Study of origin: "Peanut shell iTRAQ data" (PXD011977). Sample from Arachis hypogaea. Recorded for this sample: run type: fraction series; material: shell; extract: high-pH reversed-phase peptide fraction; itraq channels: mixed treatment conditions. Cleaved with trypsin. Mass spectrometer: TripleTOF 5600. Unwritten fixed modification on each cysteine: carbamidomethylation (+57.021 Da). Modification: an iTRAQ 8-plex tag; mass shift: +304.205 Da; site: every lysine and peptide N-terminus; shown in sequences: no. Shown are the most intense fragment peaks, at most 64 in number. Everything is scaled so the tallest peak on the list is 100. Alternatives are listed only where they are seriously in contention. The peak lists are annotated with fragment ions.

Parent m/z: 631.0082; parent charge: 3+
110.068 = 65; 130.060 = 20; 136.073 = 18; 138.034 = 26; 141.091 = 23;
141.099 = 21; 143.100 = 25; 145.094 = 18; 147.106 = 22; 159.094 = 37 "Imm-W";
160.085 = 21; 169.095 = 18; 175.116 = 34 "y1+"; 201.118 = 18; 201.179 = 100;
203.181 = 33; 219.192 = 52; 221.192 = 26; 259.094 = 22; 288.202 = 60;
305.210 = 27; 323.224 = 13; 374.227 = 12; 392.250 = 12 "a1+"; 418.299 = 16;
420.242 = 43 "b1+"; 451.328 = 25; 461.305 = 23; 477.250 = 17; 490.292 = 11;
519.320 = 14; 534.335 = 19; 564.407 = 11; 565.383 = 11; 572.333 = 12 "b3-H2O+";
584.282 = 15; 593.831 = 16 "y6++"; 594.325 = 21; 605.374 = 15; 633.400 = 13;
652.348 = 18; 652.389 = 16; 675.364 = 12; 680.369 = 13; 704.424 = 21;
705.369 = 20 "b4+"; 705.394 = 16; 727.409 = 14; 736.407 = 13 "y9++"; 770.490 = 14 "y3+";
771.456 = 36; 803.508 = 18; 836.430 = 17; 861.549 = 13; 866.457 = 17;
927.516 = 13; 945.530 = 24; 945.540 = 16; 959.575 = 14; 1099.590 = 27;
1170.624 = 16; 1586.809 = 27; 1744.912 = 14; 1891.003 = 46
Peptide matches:
1. DGIDWTEYKR	90%
Modifications: only the fixed ones; Formula: C71[13C]14H131N21[15N]2O25; Explained intensity: 14%; Bond coverage: 4 of 9; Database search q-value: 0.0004; Protein: Ferredoxin--NADP reductase, chloroplastic (Ahy_Scaffold1g107112, A0A444WUG6); Location: 341-350; Residues the ladder does not order: G2-D4, W5-E7, Y8-K9